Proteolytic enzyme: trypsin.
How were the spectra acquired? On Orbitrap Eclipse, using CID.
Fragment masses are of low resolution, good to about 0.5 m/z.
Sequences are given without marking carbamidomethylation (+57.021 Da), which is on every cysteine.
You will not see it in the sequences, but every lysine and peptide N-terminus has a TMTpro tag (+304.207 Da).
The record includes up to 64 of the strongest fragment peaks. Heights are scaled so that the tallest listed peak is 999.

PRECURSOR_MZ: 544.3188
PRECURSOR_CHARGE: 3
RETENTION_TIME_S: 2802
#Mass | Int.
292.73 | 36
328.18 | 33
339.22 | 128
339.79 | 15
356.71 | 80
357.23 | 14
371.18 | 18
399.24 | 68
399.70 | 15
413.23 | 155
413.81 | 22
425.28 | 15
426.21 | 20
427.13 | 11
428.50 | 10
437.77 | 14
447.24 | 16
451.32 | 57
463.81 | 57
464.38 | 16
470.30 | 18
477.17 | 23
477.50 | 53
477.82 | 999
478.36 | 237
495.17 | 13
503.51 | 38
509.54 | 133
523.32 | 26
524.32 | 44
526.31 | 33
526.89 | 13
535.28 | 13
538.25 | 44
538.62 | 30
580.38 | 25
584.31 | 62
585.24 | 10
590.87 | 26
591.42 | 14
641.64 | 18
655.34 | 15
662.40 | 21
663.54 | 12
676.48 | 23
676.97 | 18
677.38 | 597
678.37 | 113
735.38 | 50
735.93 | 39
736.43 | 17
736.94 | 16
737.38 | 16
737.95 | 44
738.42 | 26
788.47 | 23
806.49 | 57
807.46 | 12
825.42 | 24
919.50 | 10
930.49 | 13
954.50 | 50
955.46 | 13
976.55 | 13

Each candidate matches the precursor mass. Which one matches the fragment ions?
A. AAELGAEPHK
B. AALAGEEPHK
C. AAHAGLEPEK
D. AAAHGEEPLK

C

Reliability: 99%
Marked peaks: 477.82 b7^2+ | 677.38 y3 | 413.23 b6^2+ | 339.22 y3^2+ | 678.37 y3 isotope | 356.71 b5^2+ | 584.31 b3 | 806.49 y4 | 451.32 y1 | 954.50 b7 | 524.32 y7^2+ | 292.73 b3^2+ | 526.31 b8^2+ | 328.18 b4^2+ | 590.87 b9^2+ | 580.38 y2 | 825.42 b6 | 788.47 y4-H2O | 955.46 b7 isotope | 585.24 b3 isotope